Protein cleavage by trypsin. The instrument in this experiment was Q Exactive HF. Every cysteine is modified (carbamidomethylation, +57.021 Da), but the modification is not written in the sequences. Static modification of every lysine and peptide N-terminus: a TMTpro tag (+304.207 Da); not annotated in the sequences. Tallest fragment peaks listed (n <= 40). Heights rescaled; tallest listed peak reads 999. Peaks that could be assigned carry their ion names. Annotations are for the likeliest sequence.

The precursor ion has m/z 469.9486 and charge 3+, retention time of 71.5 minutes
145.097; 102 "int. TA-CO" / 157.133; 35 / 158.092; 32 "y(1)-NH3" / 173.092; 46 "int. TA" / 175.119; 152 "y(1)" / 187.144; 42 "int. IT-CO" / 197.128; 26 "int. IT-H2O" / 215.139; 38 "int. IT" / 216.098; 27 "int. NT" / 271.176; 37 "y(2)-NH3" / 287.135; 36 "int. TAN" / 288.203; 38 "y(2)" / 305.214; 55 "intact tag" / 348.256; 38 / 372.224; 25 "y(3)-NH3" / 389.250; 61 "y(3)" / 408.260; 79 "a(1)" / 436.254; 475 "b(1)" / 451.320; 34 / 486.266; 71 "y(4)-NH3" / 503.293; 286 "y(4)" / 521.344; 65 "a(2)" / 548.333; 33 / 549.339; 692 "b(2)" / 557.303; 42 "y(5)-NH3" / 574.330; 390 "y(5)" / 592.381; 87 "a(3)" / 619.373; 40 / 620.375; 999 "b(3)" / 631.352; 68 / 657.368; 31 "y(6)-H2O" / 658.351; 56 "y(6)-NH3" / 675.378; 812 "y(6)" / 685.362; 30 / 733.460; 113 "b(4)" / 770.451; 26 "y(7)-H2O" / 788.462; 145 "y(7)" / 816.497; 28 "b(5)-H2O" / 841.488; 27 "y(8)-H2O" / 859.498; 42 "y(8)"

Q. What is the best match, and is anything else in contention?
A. MLAITANTLR (99%)

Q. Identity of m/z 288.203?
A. The ion at m/z 288.203 is y(2), corresponding to the last 2 residues (LR), charge 1+.

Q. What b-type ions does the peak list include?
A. b1, b2, b3 and b4.

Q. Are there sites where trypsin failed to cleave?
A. None were missed.

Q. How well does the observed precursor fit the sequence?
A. The theoretical m/z is 469.9486, which gives an error of 0.0 ppm.